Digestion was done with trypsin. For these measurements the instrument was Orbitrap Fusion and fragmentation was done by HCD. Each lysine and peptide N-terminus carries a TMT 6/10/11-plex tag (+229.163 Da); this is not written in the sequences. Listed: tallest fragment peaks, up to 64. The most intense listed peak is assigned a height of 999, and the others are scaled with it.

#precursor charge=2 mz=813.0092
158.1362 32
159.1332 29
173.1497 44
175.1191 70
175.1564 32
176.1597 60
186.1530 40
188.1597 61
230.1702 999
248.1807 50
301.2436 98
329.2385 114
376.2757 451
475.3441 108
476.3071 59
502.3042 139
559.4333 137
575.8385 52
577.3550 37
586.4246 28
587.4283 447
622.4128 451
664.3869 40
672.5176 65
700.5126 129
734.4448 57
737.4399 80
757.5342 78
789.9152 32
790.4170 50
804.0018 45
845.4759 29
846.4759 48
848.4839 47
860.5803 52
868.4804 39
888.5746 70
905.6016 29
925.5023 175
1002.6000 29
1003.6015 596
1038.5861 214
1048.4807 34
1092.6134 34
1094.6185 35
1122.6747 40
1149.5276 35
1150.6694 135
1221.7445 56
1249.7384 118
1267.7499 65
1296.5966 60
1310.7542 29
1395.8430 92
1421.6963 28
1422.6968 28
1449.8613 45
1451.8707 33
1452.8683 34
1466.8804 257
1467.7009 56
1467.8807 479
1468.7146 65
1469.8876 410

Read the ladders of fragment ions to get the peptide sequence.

The precursor appears at m/z 813.0092 with charge 2+; its neutral mass is 1624.004 Da.

y series from the C-terminal end, starting value H2O + H+ (19.018):
y1 376.2757: +357.2579 = K(+229.16)
y2 475.3441: +99.0684 = V
y3 622.4128: +147.0687 = F
y4 737.4399: +115.0271 = D
y5 868.4804: +131.0405 = M
y6 925.5023: +57.0219 = G
y7 1038.5861: +113.0838 = L/I
Final y -> MH+: 586.43 = K(+229.16) with the terminal +229.16

Reading from the N-terminal end, the b series starts at a proton (1.007):
b1 587.4283: +586.4210 = K(+229.16) with the terminal +229.16
b2 700.5126: +113.0843 = L/I
b3 757.5342: +57.0216 = G
b4 888.5746: +131.0404 = M
b5 1003.6015: +115.0269 = D
b6 1150.6694: +147.0679 = F
b7 1249.7384: +99.0690 = V
Last b -> MH+ - H2O (whole peptide): 357.26 = K(+229.16)

The match is KLGMDFVK (calculated mass 1623.999 Da). The ladders do not distinguish L from I.

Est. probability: 99%
Marked peaks:
mz,ion
230.17,whole tag
1003.60,b(5)
376.28,y(1)
622.41,y(3)
587.43,b(1)
1038.59,y(7)
925.50,y(6)
502.30,b(5)^2
559.43,a(1)
1150.67,b(6)
700.51,b(2)
1249.74,b(7)
475.34,y(2)
737.44,y(4)
757.53,b(3)
888.57,b(4)
672.52,a(2)
1221.74,a(7)
860.58,a(4)
575.84,b(6)^2
804.00,prec-18^2
1122.67,a(6)
868.48,y(5)